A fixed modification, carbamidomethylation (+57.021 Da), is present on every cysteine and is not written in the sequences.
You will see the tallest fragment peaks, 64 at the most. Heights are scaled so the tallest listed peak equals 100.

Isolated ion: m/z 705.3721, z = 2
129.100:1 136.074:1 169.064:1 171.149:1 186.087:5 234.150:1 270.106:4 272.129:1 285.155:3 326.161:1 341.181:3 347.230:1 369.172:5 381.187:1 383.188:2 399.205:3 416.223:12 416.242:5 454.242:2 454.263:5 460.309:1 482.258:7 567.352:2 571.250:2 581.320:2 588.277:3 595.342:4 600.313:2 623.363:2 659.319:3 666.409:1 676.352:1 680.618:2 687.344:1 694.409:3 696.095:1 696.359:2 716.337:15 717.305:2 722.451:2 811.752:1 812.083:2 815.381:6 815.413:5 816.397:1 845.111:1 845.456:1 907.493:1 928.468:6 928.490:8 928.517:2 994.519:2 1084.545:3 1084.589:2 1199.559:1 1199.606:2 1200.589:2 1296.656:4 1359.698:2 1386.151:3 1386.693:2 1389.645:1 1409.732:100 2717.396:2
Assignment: LPDGVLVGAGDGPSR - near certain, 99%
Modified residues: none
Theoretical neutral mass: 1408.7310 Da
Error: -1.0 ppm
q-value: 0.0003
Residues the ladder does not order: G10-D11, G12-R15
Peak labels: 1409.732 is precursor; 716.337 is y8; 416.223 is y4; 928.490 is y10; 482.258 is b5; 815.413 is y9; 186.087 is int GAG; 369.172 is int PDGV; 454.263 is a5; 1296.656 is y14; 595.342 is b6; 270.106 is int PDG; 285.155 is int VGAG; 659.319 is y7; 341.181 is y3-H2O; 694.409 is b7; 399.205 is y4-NH3; 588.277 is y6; 1084.589 is y12; 696.359 is precursor-H2O^2; 383.188 is b4; 1199.606 is y13; 994.519 is b11; 567.352 is a6; 571.250 is y6-NH3; 600.313 is y13^2; 272.129 is int DGV; 326.161 is b3

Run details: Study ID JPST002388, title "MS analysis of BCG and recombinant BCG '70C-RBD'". Experimental condition: organism: Mycobacterium bovis BCG; medium: Sauton medium; extract: SDS-PAGE gel band, in-gel trypsin digest. Peptides were generated by digestion with trypsin. For these measurements the instrument was TripleTOF 5600.